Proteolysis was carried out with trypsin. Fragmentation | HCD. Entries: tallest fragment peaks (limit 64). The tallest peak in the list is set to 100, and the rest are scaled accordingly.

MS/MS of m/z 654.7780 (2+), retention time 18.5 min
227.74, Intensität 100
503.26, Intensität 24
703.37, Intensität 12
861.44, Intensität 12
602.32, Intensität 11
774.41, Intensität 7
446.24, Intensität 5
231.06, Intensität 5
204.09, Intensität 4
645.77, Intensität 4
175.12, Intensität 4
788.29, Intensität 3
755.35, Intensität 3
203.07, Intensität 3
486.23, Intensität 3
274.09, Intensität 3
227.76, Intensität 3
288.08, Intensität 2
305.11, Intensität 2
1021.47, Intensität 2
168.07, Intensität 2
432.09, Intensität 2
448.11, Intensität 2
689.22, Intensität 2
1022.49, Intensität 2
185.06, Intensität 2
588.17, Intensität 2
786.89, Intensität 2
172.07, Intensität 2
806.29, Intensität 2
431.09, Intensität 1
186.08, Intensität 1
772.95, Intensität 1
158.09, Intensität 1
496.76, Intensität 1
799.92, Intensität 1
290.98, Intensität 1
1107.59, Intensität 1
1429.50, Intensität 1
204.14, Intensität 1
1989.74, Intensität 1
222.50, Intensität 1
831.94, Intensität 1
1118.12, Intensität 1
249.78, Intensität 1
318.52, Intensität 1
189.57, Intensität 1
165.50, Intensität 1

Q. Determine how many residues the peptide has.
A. Length: 13 residues.

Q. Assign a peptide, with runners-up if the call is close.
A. DN(deam)GC(cam)SATVGPSSR
Chance of being right: 0.98

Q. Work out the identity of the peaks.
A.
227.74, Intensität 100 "?"
503.26, Intensität 24 "y5+"
703.37, Intensität 12 "y7+"
861.44, Intensität 12 "y9+"
602.32, Intensität 11 "y6+"
774.41, Intensität 7 "y8+"
446.24, Intensität 5 "y4+"
231.06, Intensität 5 "b2+"
204.09, Intensität 4 "?"
645.77, Intensität 4 "prec-H2O++"
175.12, Intensität 4 "y1+"
788.29, Intensität 3 "b8-H2O+"
755.35, Intensität 3 "?"
203.07, Intensität 3 "a2+"
486.23, Intensität 3 "y5-NH3+"
274.09, Intensität 3 "?"
227.76, Intensität 3 "?"
288.08, Intensität 2 "b3+"
305.11, Intensität 2 "?"
1021.47, Intensität 2 "y10+"
168.07, Intensität 2 "?"
432.09, Intensität 2 "?"
448.11, Intensität 2 "b4+"
689.22, Intensität 2 "b7-H2O+"
1022.49, Intensität 2 "?"
185.06, Intensität 2 "?"
588.17, Intensität 2 "b6-H2O+"
786.89, Intensität 2 "?"
172.07, Intensität 2 "?"
806.29, Intensität 2 "b8+"
431.09, Intensität 1 "b4-NH3+"
186.08, Intensität 1 "?"
772.95, Intensität 1 "?"
158.09, Intensität 1 "y1-NH3+"
496.76, Intensität 1 "?"
799.92, Intensität 1 "?"
290.98, Intensität 1 "?"
1107.59, Intensität 1 "?"
1429.50, Intensität 1 "?"
204.14, Intensität 1 "?"
1989.74, Intensität 1 "?"
222.50, Intensität 1 "?"
831.94, Intensität 1 "?"
1118.12, Intensität 1 "?"
249.78, Intensität 1 "?"
318.52, Intensität 1 "?"
189.57, Intensität 1 "?"
165.50, Intensität 1 "?"

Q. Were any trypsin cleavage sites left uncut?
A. No, none.

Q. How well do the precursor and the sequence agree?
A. The expected m/z is 654.7779, making the error +0.2 ppm.

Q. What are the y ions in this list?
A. y1, y4, y5, y6, y7, y8, y9 and y10.

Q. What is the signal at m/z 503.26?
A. Ion y5+ is the peak at m/z 503.26: the last 5 residues (GPSSR), charge 1+.